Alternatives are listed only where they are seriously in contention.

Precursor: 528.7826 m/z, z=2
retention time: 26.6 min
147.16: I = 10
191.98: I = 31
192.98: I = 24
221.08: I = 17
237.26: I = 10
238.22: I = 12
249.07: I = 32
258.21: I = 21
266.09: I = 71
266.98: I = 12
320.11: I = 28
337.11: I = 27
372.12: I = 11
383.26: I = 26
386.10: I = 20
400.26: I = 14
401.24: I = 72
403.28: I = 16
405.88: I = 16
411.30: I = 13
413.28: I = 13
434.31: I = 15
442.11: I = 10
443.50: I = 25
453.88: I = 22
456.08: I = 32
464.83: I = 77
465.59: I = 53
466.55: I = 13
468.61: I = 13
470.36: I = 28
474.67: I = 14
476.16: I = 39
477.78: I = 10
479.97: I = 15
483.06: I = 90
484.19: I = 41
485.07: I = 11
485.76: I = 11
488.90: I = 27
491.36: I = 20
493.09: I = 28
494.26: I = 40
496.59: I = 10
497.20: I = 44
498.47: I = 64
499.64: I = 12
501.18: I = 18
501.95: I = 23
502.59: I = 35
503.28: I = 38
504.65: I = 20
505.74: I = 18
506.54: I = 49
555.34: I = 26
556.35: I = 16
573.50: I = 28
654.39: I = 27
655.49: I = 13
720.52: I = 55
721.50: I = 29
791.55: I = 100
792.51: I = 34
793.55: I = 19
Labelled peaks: 147.16 (y1 +K), 403.28 (y3 +QQ), 502.59 (y4 +V), 573.50 (y5 +A), 720.52 (y6 +F), 791.55 (y7 +A), 464.83 (y8++ +H), 266.09 (b2 +[Carbamidomethyl]-AH), 337.11 (b3 +A), 555.34 (b5 +FA), 654.39 (b6 +V), 258.21 (y2-NH3), 238.22 (a2), 655.49 (b6 isotope), 721.50 (y6 isotope), 792.51 (y7 isotope)
Call: [Carbamidomethyl]-AHAFAVQQK [fair]; else AH[Carbamidomethyl]AFAVQQK [speculative]
Neutral mass: 1055.551 Da

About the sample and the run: The sample was obtained from Homo sapiens. Sample conditions: strain: 38HK (HPV38 E6/E7-transformed keratinocytes); material: nuclear protein extract; extract: tandem affinity purification (IgG then calmodulin). The protease used was trypsin. Recorded with CID fragmentation (instrument: LTQ Orbitrap Elite). Fragment m/z values are accurate only to about 0.5.